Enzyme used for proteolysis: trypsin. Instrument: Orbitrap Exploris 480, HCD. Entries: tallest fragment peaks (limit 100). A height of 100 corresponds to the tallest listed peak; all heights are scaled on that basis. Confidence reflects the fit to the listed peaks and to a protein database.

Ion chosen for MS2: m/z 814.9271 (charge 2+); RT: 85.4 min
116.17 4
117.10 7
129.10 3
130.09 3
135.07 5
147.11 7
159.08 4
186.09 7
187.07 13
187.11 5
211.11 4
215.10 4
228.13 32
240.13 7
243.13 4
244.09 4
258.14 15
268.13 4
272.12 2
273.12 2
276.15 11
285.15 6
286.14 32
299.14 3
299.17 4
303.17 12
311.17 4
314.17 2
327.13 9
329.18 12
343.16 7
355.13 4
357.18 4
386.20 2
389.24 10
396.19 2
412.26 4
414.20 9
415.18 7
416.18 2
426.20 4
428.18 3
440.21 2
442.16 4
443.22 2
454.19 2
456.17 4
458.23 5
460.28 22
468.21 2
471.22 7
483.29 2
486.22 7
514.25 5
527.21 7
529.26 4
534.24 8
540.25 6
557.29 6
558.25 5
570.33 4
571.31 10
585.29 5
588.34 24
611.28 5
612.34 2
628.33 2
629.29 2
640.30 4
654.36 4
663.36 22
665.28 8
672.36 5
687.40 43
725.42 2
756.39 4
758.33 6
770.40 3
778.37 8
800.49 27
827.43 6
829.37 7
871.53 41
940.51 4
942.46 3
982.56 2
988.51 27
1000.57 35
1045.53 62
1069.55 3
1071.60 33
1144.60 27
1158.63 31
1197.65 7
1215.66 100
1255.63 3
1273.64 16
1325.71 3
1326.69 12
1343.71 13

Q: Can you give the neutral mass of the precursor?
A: A neutral mass of 1627.840 Da follows from (m/z − 1.00728) × 2.

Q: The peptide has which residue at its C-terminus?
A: The residue is lysine (K).

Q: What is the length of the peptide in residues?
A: Number of residues: 16.

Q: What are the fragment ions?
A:
* 147.11 = y(1)
* 276.15 = y(2)
* 389.24 = y(3)
* 460.28 = y(4)
* 588.34 = y(5)
* 687.40 = y(6)
* 800.49 = y(7)
* 871.53 = y(8)
* 1000.57 = y(9)
* 1071.60 = y(10)
* 1158.63 = y(11)
* 1215.66 = y(12)
* 1343.71 = y(13)
* 672.36 = y(13)^2
* 187.07 = b(2)
* 286.14 = b(3)
* 414.20 = b(4)
* 471.22 = b(5)
* 558.25 = b(6)
* 629.29 = b(7)
* 758.33 = b(8)
* 829.37 = b(9)
* 129.10 = y(1)-H2O
* 130.09 = y(1)-NH3
* 570.33 = y(5)-H2O
* 571.31 = y(5)-NH3
* 982.56 = y(9)-H2O
* 1197.65 = y(12)-H2O
* 1325.71 = y(13)-H2O
* 1326.69 = y(13)-NH3
* 663.36 = y(13)-H2O^2
* 770.40 = y(15)-H2O^2
* 268.13 = b(3)-H2O
* 396.19 = b(4)-H2O
* 454.19 = b(5)-NH3
* 611.28 = b(7)-H2O
* 159.08 = a(2)
* 258.14 = a(3)
* 386.20 = a(4)
* 443.22 = a(5)
* 186.09 = int(QG)
* 187.11 = int(DV-CO)
* 215.10 = int(DV)
* 228.13 = int(VQ)
* 243.13 = int(LE)
* 272.12 = int(AEA)
* 273.12 = int(QGS)
* 285.15 = int(VQG)
* 299.17 = int(VQA)
* 314.17 = int(EAI)
* 343.16 = int(DVQ)
* 412.26 = int(AIVQ)

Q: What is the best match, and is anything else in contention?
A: ADVQGSAEAIVQALEK 0.99

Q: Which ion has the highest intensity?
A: m/z: 1215.66 | Ion: y(12) | Description: the last 12 residues (GSAEAIVQALEK), charge 1+

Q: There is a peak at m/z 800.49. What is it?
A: The signal at m/z 800.49 corresponds to y(7), namely the last 7 residues (IVQALEK), charge 1+.